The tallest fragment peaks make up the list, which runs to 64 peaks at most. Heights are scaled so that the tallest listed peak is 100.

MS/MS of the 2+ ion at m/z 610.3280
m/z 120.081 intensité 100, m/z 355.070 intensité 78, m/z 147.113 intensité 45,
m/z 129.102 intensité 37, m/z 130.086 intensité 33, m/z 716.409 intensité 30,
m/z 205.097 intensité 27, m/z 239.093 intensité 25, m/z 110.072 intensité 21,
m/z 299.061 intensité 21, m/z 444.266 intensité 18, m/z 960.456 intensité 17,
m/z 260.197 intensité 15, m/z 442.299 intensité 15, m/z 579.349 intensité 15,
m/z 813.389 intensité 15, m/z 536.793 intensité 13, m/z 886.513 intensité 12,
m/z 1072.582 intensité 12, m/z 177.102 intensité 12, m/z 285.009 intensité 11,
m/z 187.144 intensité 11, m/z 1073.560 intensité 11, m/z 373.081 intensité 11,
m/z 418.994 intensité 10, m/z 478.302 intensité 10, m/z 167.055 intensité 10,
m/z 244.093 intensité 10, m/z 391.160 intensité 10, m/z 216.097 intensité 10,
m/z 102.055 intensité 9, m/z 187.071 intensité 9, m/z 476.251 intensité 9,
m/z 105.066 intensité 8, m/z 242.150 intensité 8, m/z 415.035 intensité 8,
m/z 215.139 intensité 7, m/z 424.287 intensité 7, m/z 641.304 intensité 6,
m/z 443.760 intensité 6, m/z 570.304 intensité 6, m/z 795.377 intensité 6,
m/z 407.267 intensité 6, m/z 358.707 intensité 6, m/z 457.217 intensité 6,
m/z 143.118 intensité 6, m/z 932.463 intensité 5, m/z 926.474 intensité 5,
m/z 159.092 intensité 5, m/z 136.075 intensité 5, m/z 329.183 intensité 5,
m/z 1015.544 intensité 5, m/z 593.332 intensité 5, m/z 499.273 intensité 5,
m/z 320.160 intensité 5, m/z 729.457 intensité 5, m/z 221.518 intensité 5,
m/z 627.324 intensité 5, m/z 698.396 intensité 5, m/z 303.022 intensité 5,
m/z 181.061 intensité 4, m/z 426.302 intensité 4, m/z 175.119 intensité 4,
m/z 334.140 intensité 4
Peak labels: y1 = 147.113, y2 = 260.197, y3 = 407.267, y4 = 478.302, y5 = 579.349, y6 = 716.409, y6++ = 358.707, y8 = 886.513, y8++ = 443.760, y10 = 1072.582, y10++ = 536.793, b2 = 205.097, b3 = 334.140, b4 = 391.160, b6 = 641.304, b8 = 813.389, b9 = 960.456, y1-H2O = 129.102, y1-NH3 = 130.086, y6-H2O = 698.396, y9-H2O++ = 499.273, b8-H2O = 795.377, a2 = 177.102, a9 = 932.463, int GE = 187.071, int GEG = 244.093, int TAF = 320.160, int HTAF = 457.217, Imm-E = 102.055, Imm-H = 110.072, Imm-F = 120.081
Sequence: FGEGIHTAFLK
Confidence: almost certain, 99%
Modified residues: none
Calculated monoisotopic mass: 1218.6397 Da
Precursor mass error: +1.4 ppm
Explained intensity: 59%
Bond coverage: 10 of 10
Source protein: Carbamoyl-phosphate synthase [ammonia], mitochondrial (CPS1, P31327)
Measured neutral mass: 1218.641 Da

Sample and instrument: Sample organism: Homo sapiens. Conditions of this sample: material: liver tissue; method: LC-MS/MS, Q Exactive HF. Note that fragmentation was by HCD.